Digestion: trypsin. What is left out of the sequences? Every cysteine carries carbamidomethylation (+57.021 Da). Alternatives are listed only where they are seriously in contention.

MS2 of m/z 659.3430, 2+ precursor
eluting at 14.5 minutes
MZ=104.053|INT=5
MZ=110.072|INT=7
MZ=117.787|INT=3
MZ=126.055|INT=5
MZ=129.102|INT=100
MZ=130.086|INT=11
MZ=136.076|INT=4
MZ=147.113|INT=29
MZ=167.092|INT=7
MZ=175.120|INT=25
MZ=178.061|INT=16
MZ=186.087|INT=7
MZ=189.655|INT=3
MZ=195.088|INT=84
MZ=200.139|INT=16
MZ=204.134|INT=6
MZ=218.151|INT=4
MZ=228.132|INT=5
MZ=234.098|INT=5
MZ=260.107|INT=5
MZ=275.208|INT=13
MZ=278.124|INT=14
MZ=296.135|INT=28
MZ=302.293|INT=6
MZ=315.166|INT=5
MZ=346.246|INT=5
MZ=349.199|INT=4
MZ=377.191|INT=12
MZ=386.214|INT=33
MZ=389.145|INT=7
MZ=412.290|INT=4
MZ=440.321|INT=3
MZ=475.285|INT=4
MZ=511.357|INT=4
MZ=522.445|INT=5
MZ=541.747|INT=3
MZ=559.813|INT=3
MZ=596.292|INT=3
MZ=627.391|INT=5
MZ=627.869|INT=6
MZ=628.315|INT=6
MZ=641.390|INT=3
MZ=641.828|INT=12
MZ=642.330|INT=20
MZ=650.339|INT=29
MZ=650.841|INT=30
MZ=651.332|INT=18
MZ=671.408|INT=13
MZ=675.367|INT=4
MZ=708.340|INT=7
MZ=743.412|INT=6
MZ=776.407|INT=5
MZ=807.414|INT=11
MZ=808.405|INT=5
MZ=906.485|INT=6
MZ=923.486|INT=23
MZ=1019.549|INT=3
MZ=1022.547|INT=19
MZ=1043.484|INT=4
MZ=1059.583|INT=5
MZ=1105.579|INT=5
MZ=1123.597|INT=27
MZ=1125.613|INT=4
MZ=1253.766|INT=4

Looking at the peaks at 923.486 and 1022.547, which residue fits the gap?
The residue mass of valine (V) is 99.068, which matches the gap of 99.061.

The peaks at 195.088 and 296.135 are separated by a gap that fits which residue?
The interval measures 101.047 and matches threonine (T), residue mass 101.048.

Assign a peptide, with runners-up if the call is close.
#1 GHTVFTAEEAKK 0.99

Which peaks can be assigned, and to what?
110.072  imm H
129.102  y(1)-H2O
130.086  y(1)-NH3
147.113  y(1)
167.092  a(2)
195.088  b(2)
200.139  int. AK
275.208  y(2)
278.124  b(3)-H2O
296.135  b(3)
346.246  y(3)
377.191  b(4)-H2O
475.285  y(4)
650.339  parent-H2O++
650.841  parent-NH3++
675.367  y(6)
776.407  y(7)
923.486  y(8)
1022.547  y(9)
1043.484  b(10)
1105.579  y(10)-H2O
1123.597  y(10)

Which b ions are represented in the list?
b2, b3 and b10.

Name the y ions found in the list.
y1, y2, y3, y4, y6, y7, y8, y9 and y10.

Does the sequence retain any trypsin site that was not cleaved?
1 found, after K11.